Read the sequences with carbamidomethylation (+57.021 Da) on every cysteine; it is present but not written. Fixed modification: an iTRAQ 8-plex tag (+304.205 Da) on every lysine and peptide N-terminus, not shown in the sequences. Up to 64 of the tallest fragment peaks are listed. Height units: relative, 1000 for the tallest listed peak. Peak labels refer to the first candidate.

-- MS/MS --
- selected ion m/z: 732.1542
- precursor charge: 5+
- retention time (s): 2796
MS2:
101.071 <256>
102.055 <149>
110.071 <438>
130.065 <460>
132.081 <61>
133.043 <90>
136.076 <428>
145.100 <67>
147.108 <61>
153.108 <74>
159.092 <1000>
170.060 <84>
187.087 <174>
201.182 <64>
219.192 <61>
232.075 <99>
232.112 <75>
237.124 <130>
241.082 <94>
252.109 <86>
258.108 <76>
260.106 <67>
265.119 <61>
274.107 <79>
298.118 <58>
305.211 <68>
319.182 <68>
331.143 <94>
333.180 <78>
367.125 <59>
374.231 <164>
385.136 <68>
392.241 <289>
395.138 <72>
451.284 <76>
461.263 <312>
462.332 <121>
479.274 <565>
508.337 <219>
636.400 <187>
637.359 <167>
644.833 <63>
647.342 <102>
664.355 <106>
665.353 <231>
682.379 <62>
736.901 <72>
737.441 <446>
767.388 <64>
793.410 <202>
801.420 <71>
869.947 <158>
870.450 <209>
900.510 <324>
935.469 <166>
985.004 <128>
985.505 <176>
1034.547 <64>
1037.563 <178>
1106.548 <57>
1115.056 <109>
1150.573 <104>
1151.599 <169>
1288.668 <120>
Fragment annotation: no ion series assigned
Leading candidate: no peptide assigned

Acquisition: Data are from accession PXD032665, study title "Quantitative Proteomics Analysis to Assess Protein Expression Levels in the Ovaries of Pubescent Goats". The sample is from Capra hircus. Sample details: strain: Anhui white goat; material: ovary; itraq mix: prepubertal and pubertal ovaries. The digesting enzyme was trypsin. Run on Q Exactive HF.